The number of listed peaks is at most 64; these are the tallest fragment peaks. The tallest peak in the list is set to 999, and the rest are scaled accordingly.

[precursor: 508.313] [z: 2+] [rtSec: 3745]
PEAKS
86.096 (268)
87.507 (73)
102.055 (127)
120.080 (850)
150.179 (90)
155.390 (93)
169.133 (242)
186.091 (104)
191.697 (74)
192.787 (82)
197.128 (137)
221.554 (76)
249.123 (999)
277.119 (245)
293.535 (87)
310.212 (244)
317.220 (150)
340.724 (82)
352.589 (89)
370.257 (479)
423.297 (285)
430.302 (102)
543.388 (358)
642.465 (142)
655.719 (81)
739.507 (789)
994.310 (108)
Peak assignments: {"317.220": "y3", "430.302": "y4", "543.388": "y5", "739.507": "y7", "370.257": "y7 2+", "277.119": "b2", "249.123": "a2", "169.133": "int PV-CO", "197.128": "int PV", "310.212": "int PVL", "423.297": "int PVLL", "86.096": "imm L/I", "102.055": "imm E", "120.080": "imm F"}
Likeliest peptide: FEPVLLLGK, probability 99%
Modified residues: none | Measured neutral mass: 1014.611 Da | Peptide ends: one end was not made by the enzyme

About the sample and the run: Species sampled: Arabidopsis thaliana. Sample conditions: material: seedlings; time: 1 week old; genotype: gyf-1 complemented with pGYF1-GYF1-GFP; treatment: GFP-Trap pull-down; extract: GFP-Trap immunoprecipitate, on-bead digest. Digestion of the proteins employed trypsin. The instrument was Orbitrap Eclipse, and the fragmentation method was HCD.